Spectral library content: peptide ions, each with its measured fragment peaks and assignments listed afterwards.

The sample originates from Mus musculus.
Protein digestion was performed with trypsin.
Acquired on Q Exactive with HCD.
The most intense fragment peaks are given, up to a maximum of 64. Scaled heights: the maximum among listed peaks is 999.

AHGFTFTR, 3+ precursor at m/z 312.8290
70.065 | 124
72.081 | 41
74.060 | 338 [immonium T]
84.045 | 32
84.081 | 68
86.061 | 19
86.097 | 261
91.054 | 171
92.166 | 38
103.055 | 19
104.053 | 37
110.071 | 104 [immonium H]
112.087 | 31 [immonium R-NH3]
115.087 | 19
116.071 | 23
120.081 | 999 [immonium F]
129.103 | 58
130.086 | 34
136.076 | 24
144.077 | 23
147.113 | 74
149.023 | 82
158.093 | 48 [y1-NH3]
175.119 | 234 [y1]
177.102 | 30
181.108 | 42 [a2]
182.118 | 81
186.092 | 21
192.077 | 55
193.103 | 96
195.087 | 29 [internal-HG]
199.181 | 17
203.117 | 32 [y3-H2O²⁺]
209.104 | 214 [b2]
209.127 | 22
212.121 | 17 [y3²⁺]
221.114 | 71
225.129 | 17
231.112 | 24 [internal-FT-H2O]
232.140 | 17
234.621 | 57
243.627 | 42
249.122 | 21 [internal-FT]
251.149 | 17
257.248 | 22
259.140 | 39 [y2-NH3]
266.125 | 187 [b3]
267.171 | 263
276.167 | 402 [y2]
311.194 | 19
322.153 | 19 [b6-H2O²⁺]
328.697 | 18
350.159 | 22
385.199 | 67 [a4]
385.255 | 54
394.216 | 89
403.178 | 34
405.224 | 58 [y3-H2O]
413.192 | 61 [b4]
423.236 | 191 [y3]
461.193 | 17
496.231 | 41 [b5-H2O]
506.268 | 22 [y4-H2O]
514.243 | 21 [b5]
Confidence: 0.99

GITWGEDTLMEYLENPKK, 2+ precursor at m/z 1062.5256
147.113 | 100 [y1]
152.686 | 47
159.092 | 809 [immonium W]
171.113 | 317 [b2]
178.777 | 51
194.775 | 68
204.087 | 69
215.104 | 52
226.155 | 383 [internal-PK]
228.136 | 75
235.027 | 53
244.165 | 100 [a3]
254.150 | 169 [b3-H2O]
260.140 | 350 [internal-TW-CO]
261.091 | 68 [internal-ME]
270.123 | 86 [internal-TW-H2O]
272.162 | 551 [b3]
279.268 | 60
288.134 | 294 [internal-TW]
301.133 | 74
311.175 | 108
345.153 | 75
372.260 | 516 [y3]
403.144 | 86 [internal-GEDT]
430.247 | 113
440.229 | 277 [b4-H2O]
474.199 | 87 [internal-TWGE]
486.306 | 513 [y4]
487.316 | 103
497.253 | 114 [b5-H2O]
571.216 | 101
589.230 | 122
615.347 | 245 [y5]
728.433 | 284 [y6]
805.900 | 104
834.411 | 120
891.493 | 443 [y7]
892.513 | 120
926.950 | 150 [y15²⁺]
927.442 | 385
977.471 | 192 [y16²⁺]
977.968 | 466
1020.536 | 484 [y8]
1025.481 | 97 [y17-NH3²⁺]
1054.011 | 211 [p-NH3²⁺]
1151.572 | 645 [y9]
1264.653 | 364 [y10]
1365.710 | 415 [y11]
1480.727 | 457 [y12]
1609.788 | 222 [y13]
1610.784 | 312 [y13 iso1]
1648.763 | 143 [y14-H2O]
1649.775 | 170 [y14-NH3]
1666.800 | 999 [y14]
1668.783 | 518
1852.877 | 151 [y15]
Confidence: 0.99